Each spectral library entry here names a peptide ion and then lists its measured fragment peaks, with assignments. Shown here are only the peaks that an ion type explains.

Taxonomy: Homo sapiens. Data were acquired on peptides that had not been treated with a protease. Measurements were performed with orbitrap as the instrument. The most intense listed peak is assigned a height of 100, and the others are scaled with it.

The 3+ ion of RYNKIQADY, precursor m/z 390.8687
84.0453 8 immonium Q-NH3
84.0816 24 immonium K-NH3
86.0972 31 immonium L/I
87.0560 2 immonium N
88.0402 9 immonium D
101.0716 6 immonium Q
112.0876 2 immonium R-NH3
136.0761 100 immonium Y
182.0816 34 y1
273.1462 1 b4-NH3^2
292.1779 3 a2
315.1302 2 internal QAD
320.1717 8 b2
393.7201 1 b6-NH3^2
406.2202 3 a3
434.2144 20 b3
495.2635 1 b8^2
562.3113 15 b4
647.3966 5 a5
657.3774 10 b5-H2O
675.3927 5 b5
803.4426 2 b6
How sure: confident, 99%